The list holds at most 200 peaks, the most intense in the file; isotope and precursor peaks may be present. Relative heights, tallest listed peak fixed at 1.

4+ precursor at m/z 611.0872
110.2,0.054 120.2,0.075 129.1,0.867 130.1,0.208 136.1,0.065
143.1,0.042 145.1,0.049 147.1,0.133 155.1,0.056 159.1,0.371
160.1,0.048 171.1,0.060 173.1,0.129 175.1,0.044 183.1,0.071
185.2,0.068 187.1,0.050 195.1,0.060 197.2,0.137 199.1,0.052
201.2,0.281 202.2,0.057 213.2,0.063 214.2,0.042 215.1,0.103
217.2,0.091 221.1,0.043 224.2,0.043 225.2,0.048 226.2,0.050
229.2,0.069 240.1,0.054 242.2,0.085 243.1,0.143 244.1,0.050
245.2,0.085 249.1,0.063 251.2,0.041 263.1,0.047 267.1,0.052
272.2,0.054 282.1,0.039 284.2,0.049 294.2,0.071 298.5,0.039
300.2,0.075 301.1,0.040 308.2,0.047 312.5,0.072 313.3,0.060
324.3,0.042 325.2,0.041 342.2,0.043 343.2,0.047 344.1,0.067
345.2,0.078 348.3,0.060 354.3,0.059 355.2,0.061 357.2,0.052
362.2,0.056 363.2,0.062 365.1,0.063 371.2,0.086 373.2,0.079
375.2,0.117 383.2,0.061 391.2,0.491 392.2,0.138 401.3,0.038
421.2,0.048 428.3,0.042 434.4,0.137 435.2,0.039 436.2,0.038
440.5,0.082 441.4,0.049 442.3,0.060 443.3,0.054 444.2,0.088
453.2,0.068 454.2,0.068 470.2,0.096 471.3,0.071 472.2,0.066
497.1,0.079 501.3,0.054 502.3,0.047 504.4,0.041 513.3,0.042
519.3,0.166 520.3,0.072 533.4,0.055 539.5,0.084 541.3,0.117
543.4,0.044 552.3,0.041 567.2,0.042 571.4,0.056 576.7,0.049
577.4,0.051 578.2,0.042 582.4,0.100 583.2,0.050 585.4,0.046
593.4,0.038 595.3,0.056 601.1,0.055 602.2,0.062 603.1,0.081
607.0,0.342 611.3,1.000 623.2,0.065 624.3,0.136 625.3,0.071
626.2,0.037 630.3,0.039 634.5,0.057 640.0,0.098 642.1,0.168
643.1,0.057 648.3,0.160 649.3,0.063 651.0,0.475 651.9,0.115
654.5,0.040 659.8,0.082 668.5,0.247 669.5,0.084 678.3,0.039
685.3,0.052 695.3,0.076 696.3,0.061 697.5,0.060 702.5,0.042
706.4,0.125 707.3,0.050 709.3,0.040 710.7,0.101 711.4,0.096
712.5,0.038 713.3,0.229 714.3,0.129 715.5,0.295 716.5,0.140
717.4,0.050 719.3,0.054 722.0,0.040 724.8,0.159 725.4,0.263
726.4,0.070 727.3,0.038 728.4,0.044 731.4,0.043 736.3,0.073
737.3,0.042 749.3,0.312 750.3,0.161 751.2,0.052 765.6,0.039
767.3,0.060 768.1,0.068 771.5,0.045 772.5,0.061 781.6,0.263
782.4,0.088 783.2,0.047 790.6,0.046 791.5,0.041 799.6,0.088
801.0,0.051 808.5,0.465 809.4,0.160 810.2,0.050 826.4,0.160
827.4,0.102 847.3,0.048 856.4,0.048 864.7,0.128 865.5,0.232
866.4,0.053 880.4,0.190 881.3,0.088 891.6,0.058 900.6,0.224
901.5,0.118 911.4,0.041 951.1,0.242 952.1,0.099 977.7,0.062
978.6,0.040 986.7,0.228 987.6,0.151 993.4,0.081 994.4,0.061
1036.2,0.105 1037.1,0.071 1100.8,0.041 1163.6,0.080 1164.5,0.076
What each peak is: 147.1 y1, 294.2 y2, 391.2 y3, 519.3 y4, 648.3 y5, 749.3 y6, 880.4 y7, 993.4 y8, 1163.6 y10, 582.4 y10^2, 651.0 y11^2, 715.5 y12^2, 808.5 y13^2, 900.6 y15^2, 951.1 y16^2, 986.7 y17^2, 1036.2 y18^2, 242.2 b2, 371.2 b3, 470.2 b4, 541.3 b5, 713.3 b7, 826.4 b8, 640.0 b11^2, 668.5 b12^2, 724.8 b13^2, 781.6 b14^2, 129.1 y1-H2O, 624.3 b6-H2O, 695.3 b7-H2O, 120.2 imm(F), 159.1 imm(W), 392.2 y3+i, 520.3 y4+i, 649.3 y5+i, 714.3 b7+i, 750.3 y6+i, 827.4 b8+i, 881.3 y7+i, 994.4 y8+i
Interpretation: KIEVATALWEHGLLMTEKPFK, high, 99%
Order taken from the database: K1-I2

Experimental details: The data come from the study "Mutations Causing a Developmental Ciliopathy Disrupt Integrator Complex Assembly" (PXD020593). Species in the dataset: Drosophila melanogaster and Homo sapiens. Recorded for this sample: strain: S2. Proteins were subjected to digestion with trypsin. Spectrometer: Orbitrap Fusion. Expect fragment mass errors of up to 0.5 m/z.